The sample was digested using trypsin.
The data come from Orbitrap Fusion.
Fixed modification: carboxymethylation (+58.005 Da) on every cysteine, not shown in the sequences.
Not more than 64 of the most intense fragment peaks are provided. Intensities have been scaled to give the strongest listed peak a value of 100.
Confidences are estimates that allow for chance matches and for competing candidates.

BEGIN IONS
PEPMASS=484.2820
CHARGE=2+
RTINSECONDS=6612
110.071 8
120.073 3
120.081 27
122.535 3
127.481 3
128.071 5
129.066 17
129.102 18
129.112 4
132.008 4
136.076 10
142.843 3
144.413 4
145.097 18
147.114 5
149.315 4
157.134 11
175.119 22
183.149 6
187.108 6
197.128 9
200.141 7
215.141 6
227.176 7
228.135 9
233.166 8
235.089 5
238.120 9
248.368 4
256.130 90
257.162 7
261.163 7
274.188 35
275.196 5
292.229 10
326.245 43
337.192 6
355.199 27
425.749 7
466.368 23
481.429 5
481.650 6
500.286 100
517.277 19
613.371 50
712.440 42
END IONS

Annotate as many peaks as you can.
175.119 [y1 +R]; 274.188 [y2 +V]; 500.286 [y4 +PE]; 613.371 [y5 +L]; 712.440 [y6 +V]; 128.071 [b1 +[Formyl]-V]; 256.130 [b2 +Q]; 355.199 [b3 +V]; 257.162 [y2-NH3]; 238.120 [b2-H2O]; 337.192 [b3-H2O]; 228.135 [a2]

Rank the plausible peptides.
[Formyl]-VQVLPEVR
Estimated probability: 0.90
Alternatives: n/a

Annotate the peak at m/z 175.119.
Identity of m/z 175.119: y1 - the last residue (R), charge 1+.